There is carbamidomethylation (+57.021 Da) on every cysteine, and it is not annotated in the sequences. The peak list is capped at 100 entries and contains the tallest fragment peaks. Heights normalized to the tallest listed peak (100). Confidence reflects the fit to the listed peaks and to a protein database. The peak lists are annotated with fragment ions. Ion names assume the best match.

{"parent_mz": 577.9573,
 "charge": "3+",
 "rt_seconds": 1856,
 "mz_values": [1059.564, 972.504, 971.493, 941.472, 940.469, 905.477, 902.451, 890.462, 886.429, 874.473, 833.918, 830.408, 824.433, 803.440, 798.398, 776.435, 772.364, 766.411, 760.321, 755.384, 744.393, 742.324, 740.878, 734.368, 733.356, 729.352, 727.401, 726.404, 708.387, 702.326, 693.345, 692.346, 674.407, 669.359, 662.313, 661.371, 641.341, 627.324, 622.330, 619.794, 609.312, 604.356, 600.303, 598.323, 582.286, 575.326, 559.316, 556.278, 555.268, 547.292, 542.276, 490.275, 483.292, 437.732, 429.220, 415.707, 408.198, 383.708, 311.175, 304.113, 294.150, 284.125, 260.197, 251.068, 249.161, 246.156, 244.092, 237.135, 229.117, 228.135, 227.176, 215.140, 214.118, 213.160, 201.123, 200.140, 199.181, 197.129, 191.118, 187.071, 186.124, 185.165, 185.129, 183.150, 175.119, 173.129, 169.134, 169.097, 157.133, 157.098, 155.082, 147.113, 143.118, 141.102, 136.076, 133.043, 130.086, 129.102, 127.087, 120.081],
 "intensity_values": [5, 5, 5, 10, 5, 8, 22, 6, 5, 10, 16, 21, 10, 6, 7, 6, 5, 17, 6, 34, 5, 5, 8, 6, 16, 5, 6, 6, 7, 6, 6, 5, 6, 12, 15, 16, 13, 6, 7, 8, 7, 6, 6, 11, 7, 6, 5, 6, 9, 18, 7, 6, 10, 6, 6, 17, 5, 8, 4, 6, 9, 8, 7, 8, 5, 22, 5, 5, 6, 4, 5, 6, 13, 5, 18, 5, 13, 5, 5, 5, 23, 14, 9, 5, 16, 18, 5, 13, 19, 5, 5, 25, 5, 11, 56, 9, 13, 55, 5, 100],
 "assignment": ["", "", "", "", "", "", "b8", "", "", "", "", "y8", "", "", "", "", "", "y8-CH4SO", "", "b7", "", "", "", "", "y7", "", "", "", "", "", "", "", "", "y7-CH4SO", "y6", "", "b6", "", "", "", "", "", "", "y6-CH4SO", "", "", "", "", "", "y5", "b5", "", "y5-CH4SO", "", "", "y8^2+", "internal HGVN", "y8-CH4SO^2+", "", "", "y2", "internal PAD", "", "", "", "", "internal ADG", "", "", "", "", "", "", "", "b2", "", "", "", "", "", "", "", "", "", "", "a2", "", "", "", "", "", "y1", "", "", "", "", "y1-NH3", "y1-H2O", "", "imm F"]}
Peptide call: SIFHGVNFPADGPVM(+15.99)K - 0.99
Formula: C79H118N20O22S; Explained intensity: 43%; Bonds covered: 10 of 15; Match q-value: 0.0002; Neutral mass: 1730.850 Da; Order taken from the database: S1-I2, F3-G5, G12-V14

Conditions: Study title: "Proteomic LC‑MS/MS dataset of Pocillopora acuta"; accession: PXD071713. This one is from Pocillopora acuta. The sample: material: whole larvae (pool of 10); time: planula larva. The protein sample was treated with trypsin for digestion. Instrument: Q Exactive HF, HCD.